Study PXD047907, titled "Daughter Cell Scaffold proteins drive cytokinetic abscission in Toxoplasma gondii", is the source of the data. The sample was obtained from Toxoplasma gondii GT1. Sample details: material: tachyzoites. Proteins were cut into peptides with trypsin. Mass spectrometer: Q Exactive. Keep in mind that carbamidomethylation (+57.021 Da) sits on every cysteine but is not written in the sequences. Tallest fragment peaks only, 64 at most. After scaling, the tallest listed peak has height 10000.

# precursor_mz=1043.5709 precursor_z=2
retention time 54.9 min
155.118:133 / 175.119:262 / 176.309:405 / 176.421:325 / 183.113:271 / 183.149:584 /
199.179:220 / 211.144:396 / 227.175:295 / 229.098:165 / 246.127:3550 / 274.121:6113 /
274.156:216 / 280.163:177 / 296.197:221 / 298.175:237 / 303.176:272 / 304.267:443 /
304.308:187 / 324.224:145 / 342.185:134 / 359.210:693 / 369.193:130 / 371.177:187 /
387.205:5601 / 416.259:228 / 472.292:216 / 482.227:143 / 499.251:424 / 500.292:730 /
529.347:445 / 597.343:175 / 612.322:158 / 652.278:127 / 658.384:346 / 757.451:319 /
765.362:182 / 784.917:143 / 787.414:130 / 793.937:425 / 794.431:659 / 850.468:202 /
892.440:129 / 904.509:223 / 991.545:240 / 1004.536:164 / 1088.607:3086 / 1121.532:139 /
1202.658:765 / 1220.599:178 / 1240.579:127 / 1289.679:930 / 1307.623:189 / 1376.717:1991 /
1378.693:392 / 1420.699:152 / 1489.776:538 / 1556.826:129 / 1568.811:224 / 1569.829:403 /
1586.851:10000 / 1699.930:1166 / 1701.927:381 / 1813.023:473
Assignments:
y1	175.119
y2	303.176
y3	416.259
y4	529.347
y5	658.384
y6	757.451
y7	904.509
y8	991.545
y9	1088.607
y10	1202.658
y11	1289.679
y12	1376.717
y13	1489.776
y14	1586.851
y14 2+	793.937
y15	1699.930
y15 2+	850.468
y16	1813.023
b2	274.121
b3	387.205
b4	500.292
b5	597.343
y14-NH3	1569.829
y14-H2O 2+	784.917
b3-H2O	369.193
a2	246.127
a3	359.210
a4	472.292
int. LP-CO	183.149
int. II-CO	199.179
int. LP	211.144
int. II	227.175
int. PIS-H2O	280.163
int. PIS	298.175
int. PISSN	499.251
Peptide matches:
1) CIILPISSNPSFVELLQR (0.99)
Chemical formula: C94H156N24O27S | Calculated monoisotopic mass: 2085.1292 Da | Matched intensity: 87% | Bonds covered: 16 of 17 | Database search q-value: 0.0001 | From protein: glycine--tRNA ligase (TGGT1_256990, S7UYX0) | Position in protein: 658-675 | Protein's organism: Toxoplasma gondii | Neutral mass: 2085.127 Da